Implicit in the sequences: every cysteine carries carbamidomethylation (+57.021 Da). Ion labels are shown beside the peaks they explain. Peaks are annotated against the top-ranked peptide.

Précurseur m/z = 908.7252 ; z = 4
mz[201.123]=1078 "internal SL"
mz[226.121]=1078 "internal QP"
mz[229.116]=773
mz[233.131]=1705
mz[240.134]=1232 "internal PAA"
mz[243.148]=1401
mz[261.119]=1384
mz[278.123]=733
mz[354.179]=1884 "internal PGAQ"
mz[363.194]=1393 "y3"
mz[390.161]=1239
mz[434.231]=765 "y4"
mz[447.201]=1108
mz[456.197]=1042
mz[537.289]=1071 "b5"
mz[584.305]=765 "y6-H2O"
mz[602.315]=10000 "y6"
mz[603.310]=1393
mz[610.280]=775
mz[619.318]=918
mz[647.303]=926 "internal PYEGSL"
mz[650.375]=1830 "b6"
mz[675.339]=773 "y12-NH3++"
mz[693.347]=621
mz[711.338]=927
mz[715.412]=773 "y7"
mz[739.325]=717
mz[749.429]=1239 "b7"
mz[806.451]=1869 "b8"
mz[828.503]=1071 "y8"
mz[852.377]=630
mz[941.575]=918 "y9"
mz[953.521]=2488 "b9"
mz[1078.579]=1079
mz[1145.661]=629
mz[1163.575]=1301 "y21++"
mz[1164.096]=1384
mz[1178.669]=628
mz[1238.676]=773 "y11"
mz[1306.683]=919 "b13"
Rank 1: LQHGTIVGFPGAQPYEGSLLEAQCHILIPAASEK
Confidence: good
Formula: C163H255N43O49S; Theoretical neutral mass: 3630.8505 Da; Mass error: +5.8 ppm; Backbone bonds with an ion: 13 of 33; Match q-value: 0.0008; Measured neutral mass: 3630.872 Da; Order not fixed by the main ion series: L1-T5, P10-Q13, P14-Q23, C24-H25, P29-A30, S32-K34

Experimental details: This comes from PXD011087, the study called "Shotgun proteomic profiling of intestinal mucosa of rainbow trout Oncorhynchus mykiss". The sample originates from Oncorhynchus mykiss. Recorded for this sample: material: posterior intestinal mucosa; treatment: Yersinia ruckeri biotype 1 (CSF007-82) bath exposure; time: 3 days post exposure; extract: FASP tryptic digest. Protein cleavage by trypsin. These spectra were measured on TripleTOF 5600.